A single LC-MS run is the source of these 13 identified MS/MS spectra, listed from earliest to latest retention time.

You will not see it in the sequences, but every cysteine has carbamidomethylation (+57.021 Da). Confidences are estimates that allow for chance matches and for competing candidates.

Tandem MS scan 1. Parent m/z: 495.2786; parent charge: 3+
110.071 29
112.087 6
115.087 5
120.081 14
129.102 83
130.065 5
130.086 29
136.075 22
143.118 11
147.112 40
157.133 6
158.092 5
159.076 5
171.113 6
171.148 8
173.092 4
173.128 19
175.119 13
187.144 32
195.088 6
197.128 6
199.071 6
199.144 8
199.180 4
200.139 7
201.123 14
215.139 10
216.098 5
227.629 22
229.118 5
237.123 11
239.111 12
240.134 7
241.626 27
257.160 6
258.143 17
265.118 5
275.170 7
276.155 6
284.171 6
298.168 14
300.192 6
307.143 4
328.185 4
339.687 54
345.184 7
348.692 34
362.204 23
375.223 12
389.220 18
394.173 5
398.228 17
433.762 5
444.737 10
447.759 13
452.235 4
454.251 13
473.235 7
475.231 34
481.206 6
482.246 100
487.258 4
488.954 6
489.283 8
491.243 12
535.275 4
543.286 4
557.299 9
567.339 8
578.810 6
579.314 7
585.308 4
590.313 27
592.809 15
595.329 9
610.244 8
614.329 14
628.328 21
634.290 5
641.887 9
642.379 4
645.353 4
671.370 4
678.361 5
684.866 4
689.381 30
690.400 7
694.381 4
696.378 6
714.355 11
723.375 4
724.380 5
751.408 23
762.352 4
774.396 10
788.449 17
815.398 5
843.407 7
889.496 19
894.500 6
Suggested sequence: RTSHITVVVESQK (prob. 0.99)
Stretches of unproven order: R1-S3
Assigned peaks: {"imm(H)": 110.07, "imm(R-NH3)": 112.09, "y1-H2O": 129.10, "y1-NH3": 130.09, "y1": 147.11, "internal-VV-CO": 171.15, "y3-NH3^2": 173.09, "internal-TV-CO": 173.13, "internal-IT-CO": 187.14, "internal-IT-H2O": 197.13, "internal-VV": 199.14, "internal-TV": 201.12, "internal-IT": 215.14, "internal-SQ": 216.10, "internal-VE": 229.12, "y4-H2O^2": 237.12, "b4^2": 241.63, "y2-H2O": 257.16, "y2-NH3": 258.14, "y2": 275.17, "b5^2": 298.17, "internal-TVV": 300.19, "internal-VVE": 328.19, "b6-H2O^2": 339.69, "b3": 345.18, "b6^2": 348.69, "y3": 362.20, "b7-H2O^2": 389.22, "b7^2": 398.23, "b8^2": 447.76, "a4": 454.25, "y4-H2O": 473.24, "b4": 482.25, "y4": 491.24, "a5": 567.34, "y5": 590.31, "b5": 595.33, "y6-H2O": 671.37, "b6-H2O": 678.36, "y6": 689.38, "b6": 696.38, "y7": 788.45, "y8": 889.50}

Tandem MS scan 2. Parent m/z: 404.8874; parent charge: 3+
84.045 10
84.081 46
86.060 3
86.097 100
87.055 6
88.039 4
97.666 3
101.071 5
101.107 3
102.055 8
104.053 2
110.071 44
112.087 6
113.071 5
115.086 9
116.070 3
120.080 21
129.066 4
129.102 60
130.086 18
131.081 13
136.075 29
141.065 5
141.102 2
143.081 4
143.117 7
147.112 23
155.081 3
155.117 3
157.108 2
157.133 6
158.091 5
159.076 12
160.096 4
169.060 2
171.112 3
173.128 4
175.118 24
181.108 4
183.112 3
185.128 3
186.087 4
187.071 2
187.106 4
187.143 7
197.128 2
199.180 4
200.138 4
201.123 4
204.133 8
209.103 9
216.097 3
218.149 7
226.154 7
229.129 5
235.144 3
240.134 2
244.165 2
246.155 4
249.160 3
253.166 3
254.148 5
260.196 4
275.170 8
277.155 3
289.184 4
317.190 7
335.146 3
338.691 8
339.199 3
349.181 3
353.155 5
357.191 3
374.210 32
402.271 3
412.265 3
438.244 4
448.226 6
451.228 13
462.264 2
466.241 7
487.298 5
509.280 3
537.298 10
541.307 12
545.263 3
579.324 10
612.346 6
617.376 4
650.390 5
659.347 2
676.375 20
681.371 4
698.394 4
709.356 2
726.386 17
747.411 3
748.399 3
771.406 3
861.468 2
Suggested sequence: HAGSLAPKFER (prob. 0.99)
Stretches of unproven order: H1-A2, G3-S4, F9-E10
Assigned peaks: {"imm(E-H2O)": 84.05, "imm(K-NH3)": 84.08, "imm(L/I)": 86.10, "imm(K)": 101.11, "imm(E)": 102.06, "imm(H)": 110.07, "imm(R-NH3)": 112.09, "imm(F)": 120.08, "y1-H2O": 157.11, "y1-NH3": 158.09, "y1": 175.12, "a2": 181.11, "b2": 209.10, "internal-AGS": 216.10, "b4-H2O": 335.15, "y5^2": 338.69, "b4": 353.16, "y6^2": 374.21, "a5": 438.24, "b5-H2O": 448.23, "y3": 451.23, "b5": 466.24, "y4": 579.32, "y5-NH3": 659.35, "y5": 676.38, "y6": 747.41}

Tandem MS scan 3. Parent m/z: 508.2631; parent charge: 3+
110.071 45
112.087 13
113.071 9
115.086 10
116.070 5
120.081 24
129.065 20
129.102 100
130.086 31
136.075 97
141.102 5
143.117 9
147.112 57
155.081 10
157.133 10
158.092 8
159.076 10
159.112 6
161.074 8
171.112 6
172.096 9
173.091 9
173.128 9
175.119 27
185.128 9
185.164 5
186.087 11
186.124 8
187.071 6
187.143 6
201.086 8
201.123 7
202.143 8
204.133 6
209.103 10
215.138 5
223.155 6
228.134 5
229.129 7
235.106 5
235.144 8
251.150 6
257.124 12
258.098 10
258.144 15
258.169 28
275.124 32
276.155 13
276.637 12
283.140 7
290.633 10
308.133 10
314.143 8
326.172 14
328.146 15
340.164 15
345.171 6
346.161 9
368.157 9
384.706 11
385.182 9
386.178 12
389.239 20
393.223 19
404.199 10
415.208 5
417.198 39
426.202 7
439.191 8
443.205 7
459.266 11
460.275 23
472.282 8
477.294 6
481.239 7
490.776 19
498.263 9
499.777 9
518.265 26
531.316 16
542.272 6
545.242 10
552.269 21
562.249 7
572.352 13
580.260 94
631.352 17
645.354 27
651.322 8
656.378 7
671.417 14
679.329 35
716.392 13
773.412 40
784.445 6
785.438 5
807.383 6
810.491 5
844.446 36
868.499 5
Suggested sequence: HHAAYVAGANAALEK (prob. 0.99)
Stretches of unproven order: none
Assigned peaks: {"imm(H)": 110.07, "internal-AG": 129.07, "y1-H2O": 129.10, "y1-NH3": 130.09, "imm(Y)": 136.08, "internal-VA-CO": 143.12, "y1": 147.11, "internal-AL-CO": 157.13, "internal-AN-CO": 158.09, "internal-VA": 171.11, "internal-AL": 185.13, "internal-AN": 186.09, "b4^2": 209.10, "internal-VAG": 228.13, "internal-AY": 235.11, "internal-ANA": 257.12, "y2-H2O": 258.14, "b2": 275.12, "y2": 276.16, "b5^2": 290.63, "internal-AGAN": 314.14, "b3-H2O": 328.15, "b6^2": 340.16, "b3": 346.16, "y3": 389.24, "b8^2": 404.20, "b4": 417.20, "internal-HAAY": 443.21, "y4": 460.28, "y5": 531.32, "a5": 552.27, "b5-H2O": 562.25, "b5": 580.26, "y6": 645.35, "b6": 679.33, "y7": 716.39, "y8": 773.41, "b8": 807.38, "y9": 844.45}

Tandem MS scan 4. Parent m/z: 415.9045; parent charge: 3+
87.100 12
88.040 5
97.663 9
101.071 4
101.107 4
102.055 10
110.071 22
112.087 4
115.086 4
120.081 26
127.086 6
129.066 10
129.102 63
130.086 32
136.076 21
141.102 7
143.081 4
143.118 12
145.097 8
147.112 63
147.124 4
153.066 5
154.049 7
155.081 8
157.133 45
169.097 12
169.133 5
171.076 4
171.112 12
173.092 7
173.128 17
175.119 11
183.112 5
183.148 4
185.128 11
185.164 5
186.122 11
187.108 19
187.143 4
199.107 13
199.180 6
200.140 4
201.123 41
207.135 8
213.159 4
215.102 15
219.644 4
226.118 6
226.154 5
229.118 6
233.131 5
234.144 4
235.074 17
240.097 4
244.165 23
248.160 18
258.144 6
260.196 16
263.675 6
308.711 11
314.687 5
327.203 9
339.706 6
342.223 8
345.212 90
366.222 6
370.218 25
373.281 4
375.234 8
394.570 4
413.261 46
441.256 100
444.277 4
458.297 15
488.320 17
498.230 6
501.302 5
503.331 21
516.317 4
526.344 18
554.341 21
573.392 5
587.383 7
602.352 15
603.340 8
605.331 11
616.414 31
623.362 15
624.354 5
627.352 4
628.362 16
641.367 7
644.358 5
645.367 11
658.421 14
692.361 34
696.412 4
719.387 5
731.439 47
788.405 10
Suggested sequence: ARAAALSM[+15.9949]IPTK (prob. 0.99)
Stretches of unproven order: A1-A4
Assigned peaks: {"imm(K)": 101.11, "imm(R-NH3)": 112.09, "y1-H2O": 129.10, "y1-NH3": 130.09, "y1": 147.11, "y2": 248.16, "y3-H2O": 327.20, "a4": 342.22, "y3": 345.21, "b4": 370.22, "p-CH4SO^3": 394.57, "a5": 413.26, "b5": 441.26, "y4": 458.30, "a6": 526.34, "b6": 554.34, "y5": 605.33, "b7-H2O": 623.36, "y6-CH4SO": 628.36, "b7": 641.37, "y6": 692.36, "b8": 788.41}

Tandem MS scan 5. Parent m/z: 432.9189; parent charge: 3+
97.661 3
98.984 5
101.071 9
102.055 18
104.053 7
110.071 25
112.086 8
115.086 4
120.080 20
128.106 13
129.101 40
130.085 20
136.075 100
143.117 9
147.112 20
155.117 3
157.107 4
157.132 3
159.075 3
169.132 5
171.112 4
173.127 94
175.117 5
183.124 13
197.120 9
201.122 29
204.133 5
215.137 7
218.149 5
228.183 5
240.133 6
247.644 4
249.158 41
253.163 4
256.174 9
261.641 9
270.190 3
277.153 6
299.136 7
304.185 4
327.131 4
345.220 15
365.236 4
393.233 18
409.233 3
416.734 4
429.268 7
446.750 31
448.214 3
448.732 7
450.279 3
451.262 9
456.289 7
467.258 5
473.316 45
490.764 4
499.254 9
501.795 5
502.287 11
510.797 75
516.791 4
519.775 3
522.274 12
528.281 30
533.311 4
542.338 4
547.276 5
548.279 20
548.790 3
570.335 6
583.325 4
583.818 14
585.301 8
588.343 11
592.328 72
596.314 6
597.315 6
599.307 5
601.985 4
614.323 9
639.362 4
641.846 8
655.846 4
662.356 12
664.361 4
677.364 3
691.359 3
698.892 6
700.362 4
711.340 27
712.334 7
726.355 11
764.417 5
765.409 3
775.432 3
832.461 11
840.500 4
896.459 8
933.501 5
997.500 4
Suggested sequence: LYYLRDLRGK (prob. 0.99)
Stretches of unproven order: L4-R5, L7-R8
Assigned peaks: {"imm(R-NH3)": 112.09, "y1-H2O": 129.10, "y1-NH3": 130.09, "imm(Y)": 136.08, "y1": 147.11, "y2": 204.13, "a2": 249.16, "b2": 277.15, "y7^2": 429.27, "y4-NH3": 456.29, "y4": 473.32, "y8-H2O^2": 501.80, "y8-NH3^2": 502.29, "y8^2": 510.80, "internal-YLRD": 548.28, "y5-H2O": 570.34, "y9-H2O^2": 583.33, "y9-NH3^2": 583.82, "y5": 588.34, "y9^2": 592.33, "internal-YYLR": 596.31, "y7-NH3": 840.50}

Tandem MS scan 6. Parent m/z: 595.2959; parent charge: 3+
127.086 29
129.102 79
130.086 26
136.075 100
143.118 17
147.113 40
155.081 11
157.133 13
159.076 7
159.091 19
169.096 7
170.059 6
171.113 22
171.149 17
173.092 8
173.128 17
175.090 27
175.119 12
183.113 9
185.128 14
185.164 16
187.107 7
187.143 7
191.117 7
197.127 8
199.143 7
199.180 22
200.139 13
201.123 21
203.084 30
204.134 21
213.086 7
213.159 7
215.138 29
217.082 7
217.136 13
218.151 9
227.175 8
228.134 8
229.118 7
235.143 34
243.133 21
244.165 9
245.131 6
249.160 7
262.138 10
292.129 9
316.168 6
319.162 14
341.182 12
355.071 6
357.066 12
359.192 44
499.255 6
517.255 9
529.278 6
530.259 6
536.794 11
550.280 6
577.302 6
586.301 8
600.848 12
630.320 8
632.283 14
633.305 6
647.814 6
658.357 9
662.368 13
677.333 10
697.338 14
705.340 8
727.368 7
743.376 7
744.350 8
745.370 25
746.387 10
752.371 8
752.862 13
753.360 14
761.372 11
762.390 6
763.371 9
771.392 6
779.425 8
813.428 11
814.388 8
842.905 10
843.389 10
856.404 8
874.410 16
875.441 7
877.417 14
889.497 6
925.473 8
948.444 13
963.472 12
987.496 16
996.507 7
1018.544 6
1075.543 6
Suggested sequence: VYQVNWFRKDEDGK (prob. 0.99)
Stretches of unproven order: N5-E11
Assigned peaks: {"y1-H2O": 129.10, "y1-NH3": 130.09, "imm(Y)": 136.08, "y1": 147.11, "imm(W)": 159.09, "y2-NH3": 187.11, "y2": 204.13, "a2": 235.14, "b2-H2O": 245.13, "y3": 319.16, "b5-H2O": 586.30, "y10^2": 647.81, "y11^2": 697.34, "y12-H2O^2": 752.37, "y12-NH3^2": 752.86, "y12-NH3^2 M+1": 753.36, "y12^2": 761.37, "y13^2": 842.91, "b8-H2O": 1075.54}

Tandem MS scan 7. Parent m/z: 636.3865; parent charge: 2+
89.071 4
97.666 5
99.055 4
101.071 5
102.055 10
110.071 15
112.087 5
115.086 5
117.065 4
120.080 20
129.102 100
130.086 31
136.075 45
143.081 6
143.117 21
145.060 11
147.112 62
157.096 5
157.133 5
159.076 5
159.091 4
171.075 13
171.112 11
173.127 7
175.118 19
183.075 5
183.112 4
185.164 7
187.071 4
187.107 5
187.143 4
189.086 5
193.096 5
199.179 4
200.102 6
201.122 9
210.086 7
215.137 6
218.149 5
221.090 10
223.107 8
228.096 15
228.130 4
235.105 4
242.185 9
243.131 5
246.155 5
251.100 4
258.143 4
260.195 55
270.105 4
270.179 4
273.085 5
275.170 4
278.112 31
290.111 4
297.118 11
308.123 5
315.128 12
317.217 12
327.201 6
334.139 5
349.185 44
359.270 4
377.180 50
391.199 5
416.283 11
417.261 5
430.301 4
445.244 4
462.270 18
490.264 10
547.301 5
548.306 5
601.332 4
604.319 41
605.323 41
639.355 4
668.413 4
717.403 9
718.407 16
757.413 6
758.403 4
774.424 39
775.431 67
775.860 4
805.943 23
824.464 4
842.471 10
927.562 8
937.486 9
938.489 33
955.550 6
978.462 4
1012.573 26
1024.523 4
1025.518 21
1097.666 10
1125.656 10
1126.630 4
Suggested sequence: AVRELVSSLGLK (prob. 0.99)
Stretches of unproven order: A1-V2, R3-S8
Assigned peaks: {"imm(E)": 102.06, "imm(R-NH3)": 112.09, "y1-H2O": 129.10, "y1-NH3": 130.09, "a2": 143.12, "y1": 147.11, "b2": 171.11, "y2-H2O": 242.19, "internal-SLG": 258.14, "y2": 260.20, "y3": 317.22, "y4": 430.30, "b8-H2O": 824.46, "b8": 842.47, "a9": 927.56, "b9": 955.55, "b10": 1012.57, "a11": 1097.67, "b11": 1125.66}
Another precursor seems to contribute: GSTSYGIGMGLAR (2+), giving b2 145.06, y1 175.12, y2 246.16, y5 547.30, y6 604.32, y7 717.40, y8 774.42, y9 937.49, y10 1024.52

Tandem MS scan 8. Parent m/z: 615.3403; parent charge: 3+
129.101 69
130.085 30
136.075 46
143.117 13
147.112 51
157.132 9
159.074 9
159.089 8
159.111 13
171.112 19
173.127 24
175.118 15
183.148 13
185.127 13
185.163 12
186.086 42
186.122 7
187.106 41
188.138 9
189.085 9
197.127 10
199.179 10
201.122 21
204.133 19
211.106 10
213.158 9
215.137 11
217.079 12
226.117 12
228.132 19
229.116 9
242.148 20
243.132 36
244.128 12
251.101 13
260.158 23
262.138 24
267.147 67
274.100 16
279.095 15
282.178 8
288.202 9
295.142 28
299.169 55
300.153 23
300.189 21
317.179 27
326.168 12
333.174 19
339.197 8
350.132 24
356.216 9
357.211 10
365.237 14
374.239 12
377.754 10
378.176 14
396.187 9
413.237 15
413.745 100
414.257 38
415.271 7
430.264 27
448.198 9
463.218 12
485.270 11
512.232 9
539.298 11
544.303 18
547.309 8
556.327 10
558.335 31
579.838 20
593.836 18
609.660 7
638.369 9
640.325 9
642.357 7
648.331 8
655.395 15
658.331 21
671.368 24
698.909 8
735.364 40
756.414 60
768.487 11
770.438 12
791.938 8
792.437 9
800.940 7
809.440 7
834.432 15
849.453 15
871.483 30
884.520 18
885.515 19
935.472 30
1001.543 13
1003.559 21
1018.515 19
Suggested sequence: RVLVRSDFNVPLDADK (prob. 0.99)
Stretches of unproven order: R1-D7, F8-N9
Assigned peaks: {"y1-H2O": 129.10, "y1-NH3": 130.09, "y1": 147.11, "y2-H2O": 244.13, "y2": 262.14, "internal-LDA": 300.15, "internal-PLD": 326.17, "y3": 333.17, "internal-SDF": 350.13, "b7^2": 413.75, "y4": 448.20, "internal-PLDAD": 512.23, "b9^2": 544.30, "b10^2": 593.84, "p-NH3^3": 609.66, "y6-H2O": 640.33, "b11^2": 642.36, "y6": 658.33, "b12^2": 698.91, "b13^2": 756.41, "b14^2": 791.94, "b14^2 M+1": 792.44, "b15^2": 849.45, "y9": 1018.52}

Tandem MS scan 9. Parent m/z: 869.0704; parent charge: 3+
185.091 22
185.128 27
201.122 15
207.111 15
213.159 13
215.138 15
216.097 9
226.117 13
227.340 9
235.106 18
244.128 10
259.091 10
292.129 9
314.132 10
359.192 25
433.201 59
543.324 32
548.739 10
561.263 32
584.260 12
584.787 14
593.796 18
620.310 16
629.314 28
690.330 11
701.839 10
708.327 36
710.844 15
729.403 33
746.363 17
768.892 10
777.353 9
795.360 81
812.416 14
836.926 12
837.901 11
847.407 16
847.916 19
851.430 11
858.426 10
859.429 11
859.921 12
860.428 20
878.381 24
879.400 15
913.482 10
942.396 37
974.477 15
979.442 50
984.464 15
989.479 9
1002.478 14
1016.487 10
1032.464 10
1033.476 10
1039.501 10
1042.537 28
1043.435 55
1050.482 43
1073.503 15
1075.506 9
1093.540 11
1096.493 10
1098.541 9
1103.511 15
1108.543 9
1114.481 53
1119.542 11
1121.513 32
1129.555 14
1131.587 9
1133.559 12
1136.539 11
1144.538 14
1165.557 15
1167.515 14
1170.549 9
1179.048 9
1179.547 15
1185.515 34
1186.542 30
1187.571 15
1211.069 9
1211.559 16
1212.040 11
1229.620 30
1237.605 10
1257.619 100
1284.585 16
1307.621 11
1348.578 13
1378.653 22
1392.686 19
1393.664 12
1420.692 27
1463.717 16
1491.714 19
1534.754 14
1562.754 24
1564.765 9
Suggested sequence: AITTRWPSESGAYAATM[+15.9949]SFQREE (prob. 0.99)
Stretches of unproven order: A1-I2, T3-R5, P7-S8, R21-E23
Assigned peaks: {"internal-PS": 185.09, "b2": 185.13, "internal-AY-CO": 207.11, "internal-IT": 215.14, "internal-SGA": 216.10, "internal-AAT-H2O": 226.12, "internal-AY": 235.11, "internal-AAT": 244.13, "y2-H2O": 259.09, "internal-GAY": 292.13, "internal-PSE": 314.13, "y3": 433.20, "b5": 543.32, "y9-H2O^2": 548.74, "y4": 561.26, "y10-H2O^2": 584.26, "b11-H2O^2": 584.79, "b11^2": 593.80, "b12-H2O^2": 620.31, "b12^2": 629.31, "b13-H2O^2": 701.84, "y5": 708.33, "b13^2": 710.84, "b6": 729.40, "b14^2": 746.36, "y6-H2O": 777.35, "y6": 795.36, "b8": 913.48, "y7": 942.40, "y8-CH4SO": 979.44, "b9": 1042.54, "y8": 1043.44, "y9-CH4SO": 1050.48, "y9": 1114.48, "y10-CH4SO": 1121.51, "b10": 1129.56, "y10-H2O": 1167.52, "y10": 1185.52, "a12": 1229.62, "b12": 1257.62, "y11-CH4SO": 1284.59, "y11": 1348.58, "a13": 1392.69, "b13": 1420.69, "a14": 1463.72, "b14": 1491.71, "a15": 1534.75, "b15": 1562.75}

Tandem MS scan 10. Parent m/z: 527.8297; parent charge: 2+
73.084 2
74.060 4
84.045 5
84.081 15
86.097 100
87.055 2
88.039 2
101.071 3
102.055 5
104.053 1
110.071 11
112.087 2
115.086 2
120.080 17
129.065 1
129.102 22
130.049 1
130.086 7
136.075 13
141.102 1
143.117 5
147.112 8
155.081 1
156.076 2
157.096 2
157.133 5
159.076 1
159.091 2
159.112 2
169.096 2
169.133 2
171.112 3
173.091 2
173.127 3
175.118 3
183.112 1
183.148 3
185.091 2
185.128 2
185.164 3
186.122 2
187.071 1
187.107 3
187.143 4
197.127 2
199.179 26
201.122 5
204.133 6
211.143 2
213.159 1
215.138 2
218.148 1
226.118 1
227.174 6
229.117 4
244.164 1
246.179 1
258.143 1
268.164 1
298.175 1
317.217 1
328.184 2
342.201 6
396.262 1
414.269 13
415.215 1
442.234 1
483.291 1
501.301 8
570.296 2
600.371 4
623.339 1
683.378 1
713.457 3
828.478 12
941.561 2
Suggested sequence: IIDLVSPIGK (prob. 0.99)
Stretches of unproven order: none
Assigned peaks: {"imm(K-NH3)": 84.08, "imm(L/I)": 86.10, "imm(D)": 88.04, "y1-H2O": 129.10, "y1-NH3": 130.09, "internal-IG-CO": 143.12, "y1": 147.11, "internal-SP-CO": 157.10, "internal-IG": 171.11, "internal-PI-CO": 183.15, "internal-SP": 185.09, "internal-LV-CO": 185.16, "y2-H2O": 186.12, "y2-NH3": 187.11, "a2": 199.18, "internal-ID-CO": 201.12, "y2": 204.13, "internal-PI": 211.14, "internal-LV": 213.16, "b2": 227.17, "internal-ID": 229.12, "internal-PIG": 268.16, "internal-SPI": 298.18, "y3": 317.22, "internal-DLV": 328.18, "b3": 342.20, "y4": 414.27, "internal-DLVS": 415.22, "y5-H2O": 483.29, "y5": 501.30, "y6": 600.37, "y7": 713.46, "y8": 828.48, "y9": 941.56}

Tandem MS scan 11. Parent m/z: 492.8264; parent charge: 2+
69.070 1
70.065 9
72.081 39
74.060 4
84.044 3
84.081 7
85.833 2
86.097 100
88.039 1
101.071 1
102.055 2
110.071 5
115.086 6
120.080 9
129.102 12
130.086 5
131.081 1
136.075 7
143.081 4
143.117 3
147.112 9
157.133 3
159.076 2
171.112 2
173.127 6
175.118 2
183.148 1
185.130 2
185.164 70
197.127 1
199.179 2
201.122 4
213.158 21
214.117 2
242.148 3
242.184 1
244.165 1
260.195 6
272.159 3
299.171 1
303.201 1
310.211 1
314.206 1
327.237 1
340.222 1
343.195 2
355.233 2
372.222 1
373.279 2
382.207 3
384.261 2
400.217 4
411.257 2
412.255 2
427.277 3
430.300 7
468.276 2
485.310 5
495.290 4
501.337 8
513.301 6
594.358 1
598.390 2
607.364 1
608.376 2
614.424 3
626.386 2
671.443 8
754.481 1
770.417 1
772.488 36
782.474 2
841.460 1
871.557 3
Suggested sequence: LVTGLAGLLK (prob. 0.99)
Stretches of unproven order: none
Assigned peaks: {"imm(V)": 72.08, "imm(T)": 74.06, "imm(K-NH3)": 84.08, "imm(L/I)": 86.10, "y1-H2O": 129.10, "y1-NH3": 130.09, "internal-TG-CO": 131.08, "internal-GL-CO": 143.12, "y1": 147.11, "internal-TG": 159.08, "internal-GL": 171.11, "internal-VT-CO": 173.13, "a2": 185.16, "internal-VT": 201.12, "b2": 213.16, "internal-GLA": 242.15, "y2-H2O": 242.18, "y2": 260.20, "internal-TGL": 272.16, "internal-GLAG": 299.17, "b3": 314.21, "internal-TGLA": 343.20, "internal-LAGL": 355.23, "y3": 373.28, "y9-H2O^2": 427.28, "y4": 430.30, "y5": 501.34, "b7-H2O": 594.36, "y6": 614.42, "y7": 671.44, "y8-H2O": 754.48, "y8": 772.49, "y9": 871.56}

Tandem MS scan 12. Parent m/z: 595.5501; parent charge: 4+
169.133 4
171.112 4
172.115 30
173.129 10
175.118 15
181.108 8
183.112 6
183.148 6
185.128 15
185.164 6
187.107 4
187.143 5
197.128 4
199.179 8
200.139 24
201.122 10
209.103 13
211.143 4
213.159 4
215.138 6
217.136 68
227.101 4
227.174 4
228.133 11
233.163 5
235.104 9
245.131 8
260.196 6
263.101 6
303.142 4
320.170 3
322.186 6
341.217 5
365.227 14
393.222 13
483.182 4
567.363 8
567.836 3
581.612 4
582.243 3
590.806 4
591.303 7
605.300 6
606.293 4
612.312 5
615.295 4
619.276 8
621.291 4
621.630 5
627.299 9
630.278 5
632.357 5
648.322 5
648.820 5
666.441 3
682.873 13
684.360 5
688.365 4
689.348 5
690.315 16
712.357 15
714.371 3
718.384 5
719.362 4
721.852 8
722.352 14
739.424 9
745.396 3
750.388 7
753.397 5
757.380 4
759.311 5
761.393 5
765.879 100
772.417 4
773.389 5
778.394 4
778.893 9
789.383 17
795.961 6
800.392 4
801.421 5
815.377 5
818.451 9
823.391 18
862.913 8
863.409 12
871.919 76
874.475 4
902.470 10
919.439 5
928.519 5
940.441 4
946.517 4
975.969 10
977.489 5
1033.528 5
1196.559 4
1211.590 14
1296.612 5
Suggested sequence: MIALAHPDYRPLLEEYYER (prob. 0.99)
Stretches of unproven order: M1-I2, A3-L4, P11-E15, Y16-E18
Assigned peaks: {"y1": 175.12, "internal-AH-CO": 181.11, "internal-PL-CO": 183.15, "internal-IA": 185.13, "internal-LL-CO": 199.18, "internal-AH": 209.10, "internal-PL": 211.14, "a2": 217.14, "internal-LL": 227.17, "b2": 245.13, "internal-YR": 320.17, "internal-LAH": 322.19, "internal-ALAH": 393.22, "y13^3": 581.61, "p-NH3^4": 591.30, "y9^2": 606.29, "y14^3": 627.30, "y4": 630.28, "y10^2": 684.36, "y17^3": 712.36, "y11-NH3^2": 757.38, "y11^2": 765.88, "y12^2": 823.39, "y13-H2O^2": 862.91, "y13-NH3^2": 863.41, "y13^2": 871.92, "y14^2": 940.44, "y15^2": 975.97, "y9": 1211.59}

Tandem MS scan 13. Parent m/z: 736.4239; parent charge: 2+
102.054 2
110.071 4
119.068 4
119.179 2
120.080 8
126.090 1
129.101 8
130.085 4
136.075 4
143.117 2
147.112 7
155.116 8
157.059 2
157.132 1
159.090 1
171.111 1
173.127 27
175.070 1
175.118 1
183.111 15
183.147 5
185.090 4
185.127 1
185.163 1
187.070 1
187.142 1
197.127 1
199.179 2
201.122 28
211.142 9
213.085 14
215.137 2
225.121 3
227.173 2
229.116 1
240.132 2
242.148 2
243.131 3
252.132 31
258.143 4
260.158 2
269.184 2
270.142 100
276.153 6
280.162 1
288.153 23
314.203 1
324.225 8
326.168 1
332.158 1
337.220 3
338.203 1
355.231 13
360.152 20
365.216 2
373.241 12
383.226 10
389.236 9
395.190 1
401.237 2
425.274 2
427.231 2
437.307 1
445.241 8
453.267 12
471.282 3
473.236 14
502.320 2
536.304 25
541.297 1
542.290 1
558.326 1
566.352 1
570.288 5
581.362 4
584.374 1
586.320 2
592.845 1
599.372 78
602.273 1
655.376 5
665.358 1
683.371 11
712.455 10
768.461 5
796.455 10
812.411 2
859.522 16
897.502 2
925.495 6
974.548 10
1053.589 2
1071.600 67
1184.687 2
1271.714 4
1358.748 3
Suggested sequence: ISSLPDFLPLLEK (prob. 0.99)
Stretches of unproven order: none
Assigned peaks: {"imm(E)": 102.05, "imm(F)": 120.08, "y1-H2O": 129.10, "y1-NH3": 130.09, "y1": 147.11, "internal-SS-H2O": 157.06, "a2": 173.13, "internal-SS": 175.07, "b2-H2O": 183.11, "internal-LP-CO": 183.15, "internal-PD-CO": 185.09, "internal-LL-CO": 199.18, "b2": 201.12, "internal-LP": 211.14, "internal-PD": 213.09, "internal-LE-CO": 215.14, "internal-LE-H2O": 225.12, "internal-LL": 227.17, "internal-LE": 243.13, "y2-H2O": 258.14, "a3": 260.16, "b3-H2O": 270.14, "y2": 276.15, "b3": 288.15, "internal-LPL": 324.23, "internal-LPD": 326.17, "internal-PDF": 360.15, "a4": 373.24, "b4-H2O": 383.23, "y3": 389.24, "b4": 401.24, "internal-LPLL": 437.31, "internal-PLLE": 453.27, "internal-LPDF": 473.24, "y4": 502.32, "y9^2": 536.30, "internal-PDFLP": 570.29, "y5-H2O": 581.36, "y10^2": 592.85, "y5": 599.37, "internal-PDFLPL": 683.37, "y6": 712.46, "y7": 859.52, "y8": 974.55, "y9-H2O": 1053.59, "y9": 1071.60, "y10": 1184.69, "y11": 1271.71, "y12": 1358.75}

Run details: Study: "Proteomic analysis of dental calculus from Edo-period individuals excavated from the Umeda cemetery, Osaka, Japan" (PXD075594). Conditions of this sample: organism: Homo sapiens; material: dental calculus (archaeological). Protease: trypsin. Tandem mass spectra were obtained on Q Exactive Plus by means of HCD fragmentation.